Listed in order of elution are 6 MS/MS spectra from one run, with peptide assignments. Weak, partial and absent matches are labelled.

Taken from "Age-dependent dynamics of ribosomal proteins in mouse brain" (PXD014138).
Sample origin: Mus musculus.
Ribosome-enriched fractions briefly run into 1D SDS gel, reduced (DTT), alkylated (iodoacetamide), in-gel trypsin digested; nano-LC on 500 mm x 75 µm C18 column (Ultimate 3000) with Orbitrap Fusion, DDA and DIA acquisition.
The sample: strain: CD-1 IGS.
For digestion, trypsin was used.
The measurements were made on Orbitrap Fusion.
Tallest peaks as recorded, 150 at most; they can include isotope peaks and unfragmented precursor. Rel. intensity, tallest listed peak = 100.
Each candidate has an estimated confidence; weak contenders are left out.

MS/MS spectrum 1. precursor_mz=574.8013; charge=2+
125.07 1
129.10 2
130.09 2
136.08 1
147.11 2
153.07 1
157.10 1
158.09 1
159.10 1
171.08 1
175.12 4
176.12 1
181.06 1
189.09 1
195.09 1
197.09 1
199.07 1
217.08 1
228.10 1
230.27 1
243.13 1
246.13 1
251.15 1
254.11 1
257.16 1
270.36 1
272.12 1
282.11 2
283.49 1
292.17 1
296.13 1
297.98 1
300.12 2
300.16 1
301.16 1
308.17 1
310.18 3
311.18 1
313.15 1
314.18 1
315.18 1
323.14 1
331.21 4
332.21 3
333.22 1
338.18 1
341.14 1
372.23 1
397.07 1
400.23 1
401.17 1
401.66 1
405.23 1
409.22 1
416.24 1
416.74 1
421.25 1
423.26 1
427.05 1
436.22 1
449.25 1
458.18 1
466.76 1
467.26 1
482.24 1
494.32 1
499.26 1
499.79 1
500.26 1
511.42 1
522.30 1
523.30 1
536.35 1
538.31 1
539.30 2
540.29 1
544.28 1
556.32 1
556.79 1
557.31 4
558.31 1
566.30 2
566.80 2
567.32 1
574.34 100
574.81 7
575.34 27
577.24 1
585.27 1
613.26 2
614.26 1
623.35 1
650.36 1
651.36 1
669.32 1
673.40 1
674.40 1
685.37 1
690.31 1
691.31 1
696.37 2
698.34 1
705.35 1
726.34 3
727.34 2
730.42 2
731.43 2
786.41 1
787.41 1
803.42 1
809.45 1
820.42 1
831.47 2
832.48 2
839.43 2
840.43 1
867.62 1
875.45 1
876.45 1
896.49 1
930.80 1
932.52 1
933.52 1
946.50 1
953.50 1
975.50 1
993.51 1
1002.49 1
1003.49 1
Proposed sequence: [+27.9949]-STTTGHLIYK
Confidence in the match: 80%
Could also be: ST[+27.9949]TTGHLIYK (prob. 5%)
Marked peaks (first sequence): 129.10 y1-H2O+ | 130.09 y1-NH3+ | 136.08 immonium Y | 147.11 y1+ | 189.09 a2+ | 199.07 b2-H2O+ | 217.08 b2+ | 292.17 y2-H2O+ | 296.13 int TGH | 300.12 b3-H2O+ | 308.17 int GHL | 310.18 y2+ | 311.18 y2+ 13C | 401.17 b4-H2O+ | 409.22 int TGHL | 416.24 y7++ | 416.74 y7++ 13C | 421.25 int GHLI | 423.26 y3+ | 458.18 b5-H2O+ | 466.76 y8++ | 467.26 y8++ 13C | 536.35 y4+ | 613.26 b6+ | 614.26 b6+ 13C | 673.40 y5+ | 674.40 y5+ 13C | 726.34 b7+ | 727.34 b7+ 13C | 730.42 y6+ | 731.43 y6+ 13C | 831.47 y7+ | 832.48 y7+ 13C | 839.43 b8+ | 840.43 b8+ 13C | 932.52 y8+ | 933.52 y8+ 13C | 1002.49 b9+ | 1003.49 b9+ 13C

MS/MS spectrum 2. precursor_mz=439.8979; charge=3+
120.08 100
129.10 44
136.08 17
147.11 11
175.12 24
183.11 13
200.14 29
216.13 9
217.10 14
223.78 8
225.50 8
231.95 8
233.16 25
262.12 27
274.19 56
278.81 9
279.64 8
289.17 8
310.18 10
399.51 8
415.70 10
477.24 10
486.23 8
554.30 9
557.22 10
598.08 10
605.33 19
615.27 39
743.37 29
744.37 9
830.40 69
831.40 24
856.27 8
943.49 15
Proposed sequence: LFNLSKED[-18.0106]DVR
Confidence in the match: 45%
Could also be: LFNLSKEDD[-18.0106]VR (prob. 45%)
Marked peaks (first sequence): 120.08 immonium F | 175.12 y1+ | 216.13 int SK | 233.16 a2+ | 262.12 int FN | 274.19 y2+ | 415.70 y7++ | 486.23 y4+ | 615.27 y5+ | 743.37 y6+ | 744.37 y6+ 13C | 830.40 y7+ | 831.40 y7+ 13C | 943.49 y8+

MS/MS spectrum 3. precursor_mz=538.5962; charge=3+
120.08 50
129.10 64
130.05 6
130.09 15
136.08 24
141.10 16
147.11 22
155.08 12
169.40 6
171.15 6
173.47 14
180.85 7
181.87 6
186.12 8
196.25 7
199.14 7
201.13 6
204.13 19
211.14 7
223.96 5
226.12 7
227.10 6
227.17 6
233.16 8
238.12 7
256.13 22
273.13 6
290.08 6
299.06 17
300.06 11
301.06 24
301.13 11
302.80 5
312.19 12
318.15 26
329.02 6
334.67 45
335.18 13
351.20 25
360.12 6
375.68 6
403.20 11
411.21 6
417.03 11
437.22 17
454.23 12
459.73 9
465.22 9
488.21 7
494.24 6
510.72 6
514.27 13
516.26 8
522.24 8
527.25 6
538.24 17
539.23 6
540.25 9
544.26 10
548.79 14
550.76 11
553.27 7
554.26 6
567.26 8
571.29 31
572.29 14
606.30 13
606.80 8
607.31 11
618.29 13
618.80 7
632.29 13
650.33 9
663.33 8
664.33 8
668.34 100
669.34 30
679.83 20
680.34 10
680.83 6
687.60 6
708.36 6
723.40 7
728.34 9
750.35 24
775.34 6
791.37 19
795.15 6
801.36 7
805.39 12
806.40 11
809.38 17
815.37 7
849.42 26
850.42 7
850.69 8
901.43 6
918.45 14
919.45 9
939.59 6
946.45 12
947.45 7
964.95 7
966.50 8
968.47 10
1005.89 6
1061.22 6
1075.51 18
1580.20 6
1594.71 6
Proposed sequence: [+27.9949]-INFDKYHPGYFGK
Confidence in the match: 90%
Monoisotopic mass: 1612.7674 Da
Bonds covered: 11 of 12
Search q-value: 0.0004
Marked peaks: 120.08 immonium F | 129.10 y1-H2O+ | 130.09 y1-NH3+ | 136.08 immonium Y | 147.11 y1+ | 155.08 int PG | 186.12 y2-H2O+ | 204.13 y2+ | 238.12 b2-H2O+ | 256.13 b2+ | 273.13 int YH-CO | 301.13 int YH | 318.15 int PGY | 334.67 y6++ | 335.18 y6++ 13C | 351.20 y3+ | 403.20 b3+ | 465.22 b7-NH3++ | 514.27 y4+ | 522.24 int PGYFG | 544.26 int DKYH | 548.79 y9++ | 550.76 b9++ | 554.26 y5-NH3+ | 571.29 y5+ | 606.30 y10++ | 606.80 y10++ 13C | 607.31 y10++ 13C2 | 632.29 b10++ | 668.34 y6+ | 669.34 y6+ 13C | 679.83 y11++ | 728.34 y12-NH3++ | 791.37 b6-H2O+ | 805.39 y7+ | 806.40 y7+ 13C | 809.38 b6+ | 918.45 a7+ | 919.45 a7+ 13C | 946.45 b7+ | 947.45 b7+ 13C | 968.47 y8+

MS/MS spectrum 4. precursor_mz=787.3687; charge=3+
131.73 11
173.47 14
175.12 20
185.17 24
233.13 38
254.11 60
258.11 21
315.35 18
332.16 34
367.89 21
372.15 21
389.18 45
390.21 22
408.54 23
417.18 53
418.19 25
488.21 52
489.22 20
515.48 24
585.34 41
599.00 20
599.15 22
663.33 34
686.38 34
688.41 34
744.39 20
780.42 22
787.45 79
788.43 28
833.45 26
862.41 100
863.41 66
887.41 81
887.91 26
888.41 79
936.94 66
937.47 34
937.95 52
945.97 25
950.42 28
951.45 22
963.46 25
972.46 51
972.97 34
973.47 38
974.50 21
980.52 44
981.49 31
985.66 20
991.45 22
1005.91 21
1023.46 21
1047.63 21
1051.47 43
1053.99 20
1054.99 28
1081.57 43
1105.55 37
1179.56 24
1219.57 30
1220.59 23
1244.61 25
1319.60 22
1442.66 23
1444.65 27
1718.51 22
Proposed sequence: [+27.9949]-QPYAVSELAGHQTSAESWGTGR
Confidence in the match: 90%
Monoisotopic mass: 2359.0829 Da
Bonds covered: 11 of 21
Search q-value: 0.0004
Marked peaks: 175.12 y1+ | 254.11 b2+ | 332.16 y6++ | 389.18 a3+ | 390.21 y4+ | 417.18 b3+ | 418.19 b3+ 13C | 488.21 b4+ | 489.22 b4+ 13C | 663.33 y6+ | 887.41 y17++ | 887.91 y17++ 13C | 936.94 y18++ | 950.42 y9+ | 963.46 y19-H2O++ | 972.46 y19++ | 1051.47 y10+ | 1053.99 y20++ | 1179.56 y11+ | 1444.65 y14+

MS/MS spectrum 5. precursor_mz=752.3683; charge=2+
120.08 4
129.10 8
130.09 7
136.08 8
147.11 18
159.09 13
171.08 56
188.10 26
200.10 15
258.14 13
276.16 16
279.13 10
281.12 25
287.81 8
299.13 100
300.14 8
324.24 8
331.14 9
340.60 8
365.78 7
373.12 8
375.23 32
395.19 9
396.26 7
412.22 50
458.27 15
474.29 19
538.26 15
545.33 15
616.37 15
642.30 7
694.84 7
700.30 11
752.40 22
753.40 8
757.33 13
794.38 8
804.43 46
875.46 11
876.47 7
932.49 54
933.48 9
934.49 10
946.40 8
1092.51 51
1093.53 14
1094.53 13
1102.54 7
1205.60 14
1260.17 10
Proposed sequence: [+27.9949]-AAQLC[+57.0215]GAGMAAVVEK
Confidence in the match: 85%
Monoisotopic mass: 1502.7221 Da
Bonds covered: 13 of 14
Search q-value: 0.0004
Marked peaks: 129.10 y1-H2O+ | 130.09 y1-NH3+ | 147.11 y1+ | 171.08 b2+ | 200.10 int AQ | 258.14 y2-H2O+ | 276.16 y2+ | 281.12 b3-H2O+ | 299.13 b3+ | 300.14 b3+ 13C | 331.14 int LC[+57.0215]G | 375.23 y3+ | 395.19 b4-NH3+ | 412.22 b4+ | 474.29 y4+ | 545.33 y5+ | 616.37 y6+ | 700.30 b7+ | 757.33 b8+ | 804.43 y8+ | 875.46 y9+ | 876.47 y9+ 13C | 932.49 y10+ | 933.48 y10+ 13C | 934.49 y10+ 13C2 | 1092.51 y11+ | 1205.60 y12+

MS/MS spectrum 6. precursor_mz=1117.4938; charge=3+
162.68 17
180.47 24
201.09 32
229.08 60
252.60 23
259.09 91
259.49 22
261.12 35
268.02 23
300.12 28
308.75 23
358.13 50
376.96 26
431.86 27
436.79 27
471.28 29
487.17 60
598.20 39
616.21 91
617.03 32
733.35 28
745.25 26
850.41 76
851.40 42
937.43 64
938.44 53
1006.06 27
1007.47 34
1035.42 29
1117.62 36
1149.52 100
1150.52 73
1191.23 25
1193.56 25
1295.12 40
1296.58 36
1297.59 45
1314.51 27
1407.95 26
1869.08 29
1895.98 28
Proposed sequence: [+27.9949]-EAEEEFWQNQHPQPYIFPDSPGGTSFER
Confidence in the match: 40%
Marked peaks: 201.09 a2+ | 229.08 b2+ | 259.09 int EE | 261.12 y4-NH3++ | 358.13 b3+ | 487.17 b4+ | 598.20 b5-H2O+ | 616.21 b5+ | 733.35 int PYIFPD | 850.41 y8+ | 937.43 y9+ | 938.44 y9+ 13C | 1007.47 y18-H2O++ | 1035.42 y10-NH3+ | 1149.52 y11+ | 1150.52 y11+ 13C | 1296.58 y12+ | 1297.59 y12+ 13C